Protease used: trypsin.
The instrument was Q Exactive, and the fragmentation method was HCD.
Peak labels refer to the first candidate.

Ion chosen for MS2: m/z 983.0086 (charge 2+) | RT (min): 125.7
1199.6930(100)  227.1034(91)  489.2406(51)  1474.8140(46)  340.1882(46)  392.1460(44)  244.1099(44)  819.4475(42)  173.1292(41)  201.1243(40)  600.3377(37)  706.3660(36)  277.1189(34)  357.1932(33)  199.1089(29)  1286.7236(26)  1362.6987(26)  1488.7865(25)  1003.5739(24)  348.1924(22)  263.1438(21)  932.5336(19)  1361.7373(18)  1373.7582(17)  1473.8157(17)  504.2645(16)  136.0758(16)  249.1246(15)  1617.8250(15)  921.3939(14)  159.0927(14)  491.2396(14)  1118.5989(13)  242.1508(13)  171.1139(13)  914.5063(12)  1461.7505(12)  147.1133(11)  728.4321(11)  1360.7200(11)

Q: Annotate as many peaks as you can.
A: {"147.1133": "y1 +K", "504.2645": "y4 +DEL", "706.3660": "y6 +TT", "819.4475": "y7 +I", "932.5336": "y8 +I", "1003.5739": "y9 +A", "1199.6930": "y11 +PV", "1286.7236": "y12 +S", "1373.7582": "y13 +S", "1488.7865": "y14 +D", "1617.8250": "y15 +E", "201.1243": "b2 +SI", "348.1924": "b3 +F", "1461.7505": "b14", "173.1292": "a2", "171.1139": "VA internal", "249.1246": "FE-CO internal", "277.1189": "FE internal", "392.1460": "FED internal"}

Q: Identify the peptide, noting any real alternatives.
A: SIFEDSSPVAIITTDELK (0.90)

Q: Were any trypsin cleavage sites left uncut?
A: Count: 0.

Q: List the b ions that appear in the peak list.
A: b2, b3 and b14.